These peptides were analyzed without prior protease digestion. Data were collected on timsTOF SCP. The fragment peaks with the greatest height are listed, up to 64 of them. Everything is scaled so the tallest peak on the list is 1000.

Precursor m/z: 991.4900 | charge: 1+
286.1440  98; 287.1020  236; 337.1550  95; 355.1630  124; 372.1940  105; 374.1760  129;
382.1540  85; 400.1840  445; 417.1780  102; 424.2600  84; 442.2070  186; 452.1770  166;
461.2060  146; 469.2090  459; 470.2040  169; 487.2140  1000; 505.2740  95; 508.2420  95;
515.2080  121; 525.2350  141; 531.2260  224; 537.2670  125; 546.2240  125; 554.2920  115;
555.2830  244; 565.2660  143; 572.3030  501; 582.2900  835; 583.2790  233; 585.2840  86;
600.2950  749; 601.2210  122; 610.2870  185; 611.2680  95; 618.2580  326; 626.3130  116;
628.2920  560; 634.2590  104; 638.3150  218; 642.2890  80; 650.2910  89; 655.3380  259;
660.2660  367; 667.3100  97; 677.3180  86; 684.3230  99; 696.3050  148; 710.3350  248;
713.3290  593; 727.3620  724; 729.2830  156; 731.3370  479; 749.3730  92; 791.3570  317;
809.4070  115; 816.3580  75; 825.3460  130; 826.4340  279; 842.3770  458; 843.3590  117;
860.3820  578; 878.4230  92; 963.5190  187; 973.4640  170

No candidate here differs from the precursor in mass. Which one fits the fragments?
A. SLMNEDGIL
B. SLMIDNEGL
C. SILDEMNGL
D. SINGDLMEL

D

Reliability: 0.98
Ions assigned: y4 at 505.2740 | y6 +GD at 677.3180 | y7 +N at 791.3570 | b4 at 372.1940 | b5 +D at 487.2140 | b6 +L at 600.2950 | b7 +M at 731.3370 | b8 +E at 860.3820 | y3-H2O at 374.1760 | b4-NH3 at 355.1630 | b5-H2O at 469.2090 | b6-H2O at 582.2900 | b6-NH3 at 583.2790 | b7-H2O at 713.3290 | b8-H2O at 842.3770 | b8-NH3 at 843.3590 | a6 at 572.3030 | precursor-H2O at 973.4640 | internal GDL at 286.1440 | internal NGD at 287.1020 | internal INGD at 400.1840 | internal GDLM at 417.1780 | b5-H2O iso1 at 470.2040